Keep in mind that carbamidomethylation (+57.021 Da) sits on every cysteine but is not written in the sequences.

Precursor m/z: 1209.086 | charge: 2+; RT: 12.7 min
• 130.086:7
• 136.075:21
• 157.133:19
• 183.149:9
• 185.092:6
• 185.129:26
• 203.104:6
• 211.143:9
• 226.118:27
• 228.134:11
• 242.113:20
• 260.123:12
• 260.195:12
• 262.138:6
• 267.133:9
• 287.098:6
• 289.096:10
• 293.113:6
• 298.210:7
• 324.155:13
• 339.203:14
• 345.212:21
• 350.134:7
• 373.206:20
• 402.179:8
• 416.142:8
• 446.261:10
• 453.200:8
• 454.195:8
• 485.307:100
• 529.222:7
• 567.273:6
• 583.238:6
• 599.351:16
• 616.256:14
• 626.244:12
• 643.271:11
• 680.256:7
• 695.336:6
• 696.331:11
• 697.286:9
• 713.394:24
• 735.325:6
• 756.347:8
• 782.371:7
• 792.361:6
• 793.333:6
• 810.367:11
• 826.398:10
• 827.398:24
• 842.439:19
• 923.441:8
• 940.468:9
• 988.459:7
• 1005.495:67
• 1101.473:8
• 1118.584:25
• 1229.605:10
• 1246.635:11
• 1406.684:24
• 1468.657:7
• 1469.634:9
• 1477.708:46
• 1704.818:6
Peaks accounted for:
- y2+ +LK, 260.195
- y4+ +PQ, 485.307
- y5+ +N, 599.351
- y6+ +N, 713.394
- y7+ +E, 842.439
- y8+ +Y, 1005.495
- y9+ +I, 1118.584
- y10+ +Q, 1246.635
- y11+ +C, 1406.684
- y12+ +A, 1477.708
- b2+ +AL, 185.129
- b3+ +I, 298.210
- b8+, 827.398
- b9+ +L, 940.468
- b15+, 1704.818
- y1-NH3+, 130.086
- y8-NH3+, 988.459
- y10-NH3+, 1229.605
- b6-NH3+, 567.273
- b7-H2O+, 695.336
- b7-NH3+, 696.331
- b8-NH3+, 810.367
- b9-NH3+, 923.441
- a2+, 157.133
- PQ internal, 226.118
- IN internal, 228.134
- NGD internal, 287.098
- CQ internal, 289.096
- YE internal, 293.113
- PQL internal, 339.203
- CQI internal, 402.179
- NGDE internal, 416.142
- Y immonium, 136.075
Candidate sequences:
#1 ALINGDENLACQIYENNPQLK, probability 0.99
Elemental formula: C103H165N29O36S; Measured neutral mass: 2416.157 Da; Order not fixed by the main ion series: A1-L2, N4-N8, P18-Q19, L20-K21

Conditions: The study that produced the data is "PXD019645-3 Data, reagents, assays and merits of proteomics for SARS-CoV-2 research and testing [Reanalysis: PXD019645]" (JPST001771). The protease here was trypsin. Note that the instrument was Orbitrap Fusion Lumos.